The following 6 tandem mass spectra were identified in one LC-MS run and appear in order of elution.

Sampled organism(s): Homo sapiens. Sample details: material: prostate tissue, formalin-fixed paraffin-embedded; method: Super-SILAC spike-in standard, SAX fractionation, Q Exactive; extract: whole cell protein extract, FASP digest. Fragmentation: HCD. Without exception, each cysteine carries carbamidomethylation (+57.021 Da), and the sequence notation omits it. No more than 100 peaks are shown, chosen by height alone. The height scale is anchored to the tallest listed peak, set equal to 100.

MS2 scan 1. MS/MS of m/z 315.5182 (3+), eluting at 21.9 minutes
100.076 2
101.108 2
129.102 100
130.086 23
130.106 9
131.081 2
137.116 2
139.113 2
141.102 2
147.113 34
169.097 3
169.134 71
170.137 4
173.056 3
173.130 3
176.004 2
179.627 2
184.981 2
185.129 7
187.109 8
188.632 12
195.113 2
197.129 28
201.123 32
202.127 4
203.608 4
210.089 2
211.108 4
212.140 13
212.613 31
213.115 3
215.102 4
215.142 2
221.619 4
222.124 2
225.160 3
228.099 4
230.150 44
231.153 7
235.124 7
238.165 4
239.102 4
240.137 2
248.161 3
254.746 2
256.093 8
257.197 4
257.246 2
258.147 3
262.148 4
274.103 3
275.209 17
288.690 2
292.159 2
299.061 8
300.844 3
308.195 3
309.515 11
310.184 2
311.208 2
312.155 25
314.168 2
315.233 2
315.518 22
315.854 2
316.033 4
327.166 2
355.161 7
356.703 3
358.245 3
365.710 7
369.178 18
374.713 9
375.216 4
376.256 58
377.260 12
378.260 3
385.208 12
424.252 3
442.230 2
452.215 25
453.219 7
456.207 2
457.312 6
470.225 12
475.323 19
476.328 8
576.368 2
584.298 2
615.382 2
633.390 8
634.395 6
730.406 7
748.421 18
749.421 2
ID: PVDGTVTKK - 99%
Peak annotations: 101.108 [immonium K] | 129.102 [y1-H2O] | 130.086 [y1-NH3] | 130.106 [y1-H2O isotope] | 147.113 [y1] | 169.134 [a2] | 170.137 [a2 isotope] | 173.056 [DG internal] | 173.130 [TV-CO internal] | 179.627 [y3-H2O++] | 187.109 [VD-CO internal] | 188.632 [y3++] | 197.129 [b2] | 201.123 [TV internal] | 202.127 [TV internal isotope] | 212.140 [TK-H2O internal] | 215.102 [VD internal] | 230.150 [TK internal] | 231.153 [TK internal isotope] | 238.165 [y4++] | 240.137 [GTV-H2O internal] | 256.093 [DGT-H2O internal] | 257.197 [y2-H2O] | 258.147 [GTV internal] | 274.103 [DGT internal] | 275.209 [y2] | 288.690 [y5++] | 308.195 [y6-H2O++] | 309.515 [precursor-H2O+++] | 312.155 [b3] | 315.518 [precursor+++] | 315.854 [precursor+++ isotope] | 358.245 [y3-H2O] | 365.710 [y7-H2O++] | 369.178 [b4] | 374.713 [y7++] | 375.216 [y7++ isotope] | 376.256 [y3] | 377.260 [y3 isotope] | 378.260 [y3 2nd isotope] | 424.252 [y8++] | 442.230 [a5] | 452.215 [b5-H2O] | 453.219 [b5-H2O isotope] | 457.312 [y4-H2O] | 470.225 [b5] | 475.323 [y4] | 476.328 [y4 isotope] | 576.368 [y5] | 615.382 [y6-H2O] | 633.390 [y6] | 634.395 [y6 isotope] | 730.406 [y7-H2O] | 748.421 [y7] | 749.421 [y7 isotope]

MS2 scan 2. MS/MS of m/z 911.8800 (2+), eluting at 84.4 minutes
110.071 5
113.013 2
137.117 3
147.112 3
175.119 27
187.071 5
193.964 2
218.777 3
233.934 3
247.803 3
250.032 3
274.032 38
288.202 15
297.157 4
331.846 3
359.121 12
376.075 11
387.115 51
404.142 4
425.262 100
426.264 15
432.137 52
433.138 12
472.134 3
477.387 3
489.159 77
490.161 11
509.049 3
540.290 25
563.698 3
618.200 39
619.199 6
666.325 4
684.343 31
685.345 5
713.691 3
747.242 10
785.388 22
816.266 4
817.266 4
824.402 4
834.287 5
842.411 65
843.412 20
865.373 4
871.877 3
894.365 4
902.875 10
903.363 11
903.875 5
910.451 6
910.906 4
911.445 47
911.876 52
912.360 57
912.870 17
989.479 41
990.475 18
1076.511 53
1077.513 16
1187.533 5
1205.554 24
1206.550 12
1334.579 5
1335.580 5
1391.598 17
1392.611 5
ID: [Carbamyl]-N[Deamidated]LCGEESFGTGSDHLR - 90%
Peak annotations: 110.071 [immonium H] | 175.119 [y1] | 187.071 [GE internal] | 288.202 [y2] | 425.262 [y3] | 426.264 [y3 isotope] | 540.290 [y4] | 666.325 [y6-H2O] | 684.343 [y6] | 685.345 [y6 isotope] | 785.388 [y7] | 824.402 [y8-H2O] | 834.287 [b7] | 842.411 [y8] | 843.412 [y8 isotope] | 902.875 [precursor-H2O++] | 903.363 [precursor-NH3++] | 989.479 [y9] | 990.475 [y9 isotope] | 1076.511 [y10] | 1077.513 [y10 isotope] | 1187.533 [y11-H2O] | 1205.554 [y11] | 1206.550 [y11 isotope]

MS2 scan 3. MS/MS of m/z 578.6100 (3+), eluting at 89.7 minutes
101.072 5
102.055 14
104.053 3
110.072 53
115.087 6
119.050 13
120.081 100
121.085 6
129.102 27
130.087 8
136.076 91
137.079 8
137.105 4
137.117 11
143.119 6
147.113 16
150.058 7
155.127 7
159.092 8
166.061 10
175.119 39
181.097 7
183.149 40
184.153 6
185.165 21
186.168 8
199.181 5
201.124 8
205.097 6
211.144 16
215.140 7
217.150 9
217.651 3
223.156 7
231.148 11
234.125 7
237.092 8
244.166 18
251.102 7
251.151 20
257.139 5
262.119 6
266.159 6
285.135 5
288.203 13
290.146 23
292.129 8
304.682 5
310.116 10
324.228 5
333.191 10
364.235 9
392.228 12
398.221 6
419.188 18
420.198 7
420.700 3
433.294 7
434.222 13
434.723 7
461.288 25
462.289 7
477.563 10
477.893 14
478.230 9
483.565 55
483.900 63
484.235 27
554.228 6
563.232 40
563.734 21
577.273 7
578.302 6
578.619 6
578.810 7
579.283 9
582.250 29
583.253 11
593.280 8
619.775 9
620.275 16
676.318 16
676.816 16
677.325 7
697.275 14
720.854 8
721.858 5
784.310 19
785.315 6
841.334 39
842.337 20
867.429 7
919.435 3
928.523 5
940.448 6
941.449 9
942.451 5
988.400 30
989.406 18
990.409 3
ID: [Acetyl]-SRPIIHFGSDYEDR - 99%
Peak annotations: 102.055 [a1] | 110.072 [immonium H] | 120.081 [immonium F] | 121.085 [immonium F isotope] | 136.076 [immonium Y] | 137.079 [immonium Y isotope] | 175.119 [y1] | 183.149 [PI-CO internal] | 184.153 [PI-CO internal isotope] | 205.097 [FG internal] | 211.144 [PI internal] | 223.156 [IH-CO internal] | 251.151 [IH internal] | 257.139 [HF-CO internal] | 285.135 [HF internal] | 290.146 [y2] | 292.129 [FGS internal] | 324.228 [PII internal] | 364.235 [IIH internal] | 398.221 [IHF internal] | 419.188 [y3] | 461.288 [PIIH internal] | 462.289 [PIIH internal isotope] | 483.565 [y12+++] | 483.900 [y12+++ isotope] | 484.235 [y12+++ 2nd isotope] | 554.228 [y9-H2O++] | 563.232 [y9++] | 563.734 [y9++ isotope] | 582.250 [y4] | 583.253 [y4 isotope] | 619.775 [y10++] | 676.318 [y11++] | 676.816 [y11++ isotope] | 697.275 [y5] | 784.310 [y6] | 785.315 [y6 isotope] | 841.334 [y7] | 842.337 [y7 isotope] | 988.400 [y8] | 989.406 [y8 isotope] | 990.409 [y8 2nd isotope]

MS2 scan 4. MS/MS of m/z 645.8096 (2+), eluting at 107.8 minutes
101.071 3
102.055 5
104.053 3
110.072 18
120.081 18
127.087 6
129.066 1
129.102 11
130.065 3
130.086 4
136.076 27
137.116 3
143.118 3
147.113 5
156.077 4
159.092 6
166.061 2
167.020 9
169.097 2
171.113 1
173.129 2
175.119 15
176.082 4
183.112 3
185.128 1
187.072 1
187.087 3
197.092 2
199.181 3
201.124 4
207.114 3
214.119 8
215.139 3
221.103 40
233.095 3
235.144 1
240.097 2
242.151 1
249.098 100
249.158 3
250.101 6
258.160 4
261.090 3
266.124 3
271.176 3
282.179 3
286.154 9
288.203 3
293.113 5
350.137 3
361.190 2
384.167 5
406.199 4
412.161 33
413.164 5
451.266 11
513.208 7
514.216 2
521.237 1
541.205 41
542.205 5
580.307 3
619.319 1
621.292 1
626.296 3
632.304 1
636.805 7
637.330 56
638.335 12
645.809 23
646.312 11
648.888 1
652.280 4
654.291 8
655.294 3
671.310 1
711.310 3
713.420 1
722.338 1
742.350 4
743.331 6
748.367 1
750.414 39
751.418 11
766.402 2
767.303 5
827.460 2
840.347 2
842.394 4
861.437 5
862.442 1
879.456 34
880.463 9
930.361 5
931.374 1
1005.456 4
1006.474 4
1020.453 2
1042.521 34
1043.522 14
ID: [Gln->pyro-Glu]-QHYELGEYIR - 99%
Peak annotations: 101.071 [immonium Q] | 102.055 [immonium E] | 110.072 [immonium H] | 136.076 [immonium Y] | 143.118 [LG-CO internal] | 171.113 [LG internal] | 175.119 [y1] | 187.072 [GE internal] | 221.103 [a2] | 249.098 [b2] | 250.101 [b2 isotope] | 271.176 [y2-NH3] | 288.203 [y2] | 293.113 [YE internal] | 350.137 [GEY internal] | 384.167 [a3] | 406.199 [YEL internal] | 412.161 [b3] | 413.164 [b3 isotope] | 451.266 [y3] | 513.208 [a4] | 514.216 [a4 isotope] | 541.205 [b4] | 542.205 [b4 isotope] | 580.307 [y4] | 619.319 [y5-H2O] | 626.296 [a5] | 636.805 [precursor-H2O++] | 637.330 [y5] | 638.335 [y5 isotope] | 645.809 [precursor++] | 646.312 [precursor++ isotope] | 654.291 [b5] | 655.294 [b5 isotope] | 711.310 [b6] | 750.414 [y6] | 751.418 [y6 isotope] | 840.347 [b7] | 879.456 [y7] | 880.463 [y7 isotope] | 1042.521 [y8] | 1043.522 [y8 isotope]

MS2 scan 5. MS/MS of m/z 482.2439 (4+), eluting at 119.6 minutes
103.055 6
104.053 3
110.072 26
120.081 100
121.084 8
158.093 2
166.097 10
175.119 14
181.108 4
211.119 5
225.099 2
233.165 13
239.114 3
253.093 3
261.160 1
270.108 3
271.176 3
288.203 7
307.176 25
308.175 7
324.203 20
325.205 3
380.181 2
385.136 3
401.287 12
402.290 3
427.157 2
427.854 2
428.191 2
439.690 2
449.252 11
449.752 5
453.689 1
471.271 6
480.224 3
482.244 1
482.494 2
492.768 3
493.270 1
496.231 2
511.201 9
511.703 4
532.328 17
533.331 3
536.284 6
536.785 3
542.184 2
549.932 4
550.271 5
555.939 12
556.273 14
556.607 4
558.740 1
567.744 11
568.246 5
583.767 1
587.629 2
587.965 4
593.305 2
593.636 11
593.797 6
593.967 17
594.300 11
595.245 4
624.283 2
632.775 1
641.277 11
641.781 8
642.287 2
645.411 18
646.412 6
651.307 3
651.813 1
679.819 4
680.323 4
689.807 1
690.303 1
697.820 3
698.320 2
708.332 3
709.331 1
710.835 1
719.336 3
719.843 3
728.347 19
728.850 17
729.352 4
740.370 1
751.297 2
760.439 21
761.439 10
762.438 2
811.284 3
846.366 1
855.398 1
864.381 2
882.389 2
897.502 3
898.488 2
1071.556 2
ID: [Acetyl]-SLRPDEDSSHDLMLLR - 90%
Peak annotations: 104.053 [immonium M] | 110.072 [immonium H] | 158.093 [y1-NH3] | 175.119 [y1] | 271.176 [y2-NH3] | 288.203 [y2] | 401.287 [y3] | 402.290 [y3 isotope] | 427.157 [DSSH internal] | 427.854 [b11+++] | 428.191 [b7++] | 449.252 [y7++] | 449.752 [y7++ isotope] | 492.768 [y8++] | 493.270 [y8++ isotope] | 532.328 [y4] | 533.331 [y4 isotope] | 536.284 [y9++] | 536.785 [y9++ isotope] | 593.305 [b5-H2O] | 593.797 [y10++] | 641.277 [b11++] | 641.781 [b11++ isotope] | 642.287 [b11++ 2nd isotope] | 645.411 [y5] | 646.412 [y5 isotope] | 697.820 [b12++] | 698.320 [b12++ isotope] | 760.439 [y6] | 761.439 [y6 isotope] | 762.438 [y6 2nd isotope] | 897.502 [y7] | 1071.556 [y9]

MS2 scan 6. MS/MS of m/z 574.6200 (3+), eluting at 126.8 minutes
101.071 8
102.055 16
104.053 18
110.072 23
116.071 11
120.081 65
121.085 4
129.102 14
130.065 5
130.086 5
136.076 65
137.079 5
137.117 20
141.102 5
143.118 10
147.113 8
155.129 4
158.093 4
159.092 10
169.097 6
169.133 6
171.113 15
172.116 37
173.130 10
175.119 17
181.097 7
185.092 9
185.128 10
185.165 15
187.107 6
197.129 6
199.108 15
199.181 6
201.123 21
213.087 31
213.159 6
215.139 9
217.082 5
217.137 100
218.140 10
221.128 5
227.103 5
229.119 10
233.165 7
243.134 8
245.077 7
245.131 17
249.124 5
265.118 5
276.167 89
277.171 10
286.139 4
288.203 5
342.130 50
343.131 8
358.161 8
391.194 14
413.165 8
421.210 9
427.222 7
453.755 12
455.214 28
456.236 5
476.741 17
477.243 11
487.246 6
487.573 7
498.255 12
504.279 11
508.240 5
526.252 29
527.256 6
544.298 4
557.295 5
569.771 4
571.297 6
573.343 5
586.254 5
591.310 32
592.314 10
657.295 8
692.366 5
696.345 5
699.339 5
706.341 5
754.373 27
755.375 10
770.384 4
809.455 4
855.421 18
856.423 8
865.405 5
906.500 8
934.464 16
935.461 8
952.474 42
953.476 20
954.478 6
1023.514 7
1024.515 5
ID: MIPDELAPTYSLDTR - 99%
Peak annotations: 102.055 [immonium E] | 104.053 [immonium M] | 136.076 [immonium Y] | 137.079 [immonium Y isotope] | 141.102 [AP-CO internal] | 158.093 [y1-NH3] | 169.097 [AP internal] | 171.113 [PT-CO internal] | 173.130 [SL-CO internal] | 175.119 [y1] | 181.097 [PT-H2O internal] | 185.092 [PD-CO internal] | 185.128 [LA internal] | 199.108 [PT internal] | 201.123 [SL internal] | 213.087 [PD internal] | 215.139 [EL-CO internal] | 217.082 [DT internal] | 217.137 [a2] | 218.140 [a2 isotope] | 229.119 [LD internal] | 243.134 [EL internal] | 245.077 [DE internal] | 245.131 [b2] | 265.118 [TY internal] | 276.167 [y2] | 277.171 [y2 isotope] | 342.130 [PDE internal] | 343.131 [PDE internal isotope] | 358.161 [DEL internal] | 391.194 [y3] | 455.214 [IPDE internal] | 476.741 [y8++] | 477.243 [y8++ isotope] | 487.246 [y4-NH3] | 504.279 [y4] | 526.252 [PDELA internal] | 527.256 [PDELA internal isotope] | 586.254 [b5] | 591.310 [y5] | 592.314 [y5 isotope] | 699.339 [b6] | 754.373 [y6] | 755.375 [y6 isotope] | 855.421 [y7] | 856.423 [y7 isotope] | 934.464 [y8-H2O] | 935.461 [y8-H2O isotope] | 952.474 [y8] | 953.476 [y8 isotope] | 954.478 [y8 2nd isotope] | 1023.514 [y9] | 1024.515 [y9 isotope]